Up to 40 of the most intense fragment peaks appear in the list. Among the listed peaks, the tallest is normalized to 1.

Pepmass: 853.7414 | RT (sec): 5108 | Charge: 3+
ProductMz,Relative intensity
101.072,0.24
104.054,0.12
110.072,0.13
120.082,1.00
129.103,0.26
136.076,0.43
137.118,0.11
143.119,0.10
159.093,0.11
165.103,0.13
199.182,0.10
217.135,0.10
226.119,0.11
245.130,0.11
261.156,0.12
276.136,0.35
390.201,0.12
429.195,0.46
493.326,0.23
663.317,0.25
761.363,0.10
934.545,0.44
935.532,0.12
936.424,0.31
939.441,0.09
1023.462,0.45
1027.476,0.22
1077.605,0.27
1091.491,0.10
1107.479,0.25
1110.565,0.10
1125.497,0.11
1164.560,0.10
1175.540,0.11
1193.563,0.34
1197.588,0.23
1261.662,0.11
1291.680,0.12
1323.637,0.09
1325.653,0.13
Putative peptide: FQSVTNTMESIQGLSSWC(+57.02)IENK - 0.90
PTMs: carbamidomethylation on C18; Molecular formula: C109H171N29O38S2; Mass error: +9.5 ppm; Cleavages seen: 8 of 21; Protein's organism: Homo sapiens; Precursor neutral mass: 2558.202 Da; Residues the ladder does not order: F1-Q2, S3-S10, I11-Q12, G13-L14, S16-W17, C18-I19, N21-K22
Peak annotations:
| m/z | ion |
|---|---|
| 101.072 | immonium Q |
| 104.054 | immonium M |
| 120.082 | immonium F |
| 129.103 | y1-H2O |
| 159.093 | immonium W |
| 261.156 | y2 |
| 276.136 | b2 |
| 390.201 | y3 |
| 663.317 | y5 |
| 936.424 | y7 |
| 1023.462 | y8 |
| 1107.479 | b10-H2O |
| 1125.497 | b10 |
| 1175.540 | y10-H2O |
| 1193.563 | y10 |

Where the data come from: organism=Homo sapiens. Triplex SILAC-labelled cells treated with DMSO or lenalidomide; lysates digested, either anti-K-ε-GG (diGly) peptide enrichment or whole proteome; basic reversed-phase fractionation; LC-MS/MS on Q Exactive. Recorded for this sample: extract: whole proteome; method: triplex SILAC (light/medium/heavy), basic reversed-phase fractionation, Q Exactive; silac mix: light DMSO, medium lenalidomide 1 uM, heavy lenalidomide 10 uM; fraction: 24. Proteins were digested with trypsin. Note that fragmentation was by HCD.